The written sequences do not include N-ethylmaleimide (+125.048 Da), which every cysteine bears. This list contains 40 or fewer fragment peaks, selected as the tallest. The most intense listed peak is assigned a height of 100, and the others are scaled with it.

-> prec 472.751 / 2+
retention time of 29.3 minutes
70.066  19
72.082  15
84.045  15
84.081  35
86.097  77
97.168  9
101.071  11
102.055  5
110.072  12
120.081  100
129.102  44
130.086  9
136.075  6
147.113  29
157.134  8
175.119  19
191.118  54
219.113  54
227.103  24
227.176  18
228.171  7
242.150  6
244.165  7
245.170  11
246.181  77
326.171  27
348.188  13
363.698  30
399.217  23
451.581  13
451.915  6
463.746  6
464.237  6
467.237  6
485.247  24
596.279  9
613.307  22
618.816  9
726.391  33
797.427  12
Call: FAIQHSNK
Estimated confidence: 99%
PTMs: none
Matched intensity: 69%
Cleavages seen: 6 of 7
Measured neutral mass: 943.487 Da
Labelled peaks: {"Q-NH3 immonium": 84.05, "K-NH3 immonium": 84.08, "L/I immonium": 86.10, "Q immonium": 101.07, "H immonium": 110.07, "F immonium": 120.08, "y1-H2O": 129.10, "y1-NH3": 130.09, "y1": 147.11, "a2": 191.12, "b2": 219.11, "internal IQ": 242.15, "y3": 348.19, "y6^2+": 363.70, "y7^2+": 399.22, "precursor-H2O^2+": 463.75, "precursor-NH3^2+": 464.24, "y4-H2O": 467.24, "y4": 485.25, "y5-NH3": 596.28, "y5": 613.31, "y6": 726.39, "y7": 797.43}

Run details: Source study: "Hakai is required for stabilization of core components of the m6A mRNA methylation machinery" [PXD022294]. Sample species: Drosophila melanogaster. Conditions of this sample: strain: S2R+; material: cells; genotype: control knockdown (lacZ dsRNA). Protein cleavage by trypsin. Instrument: Q Exactive Plus, HCD.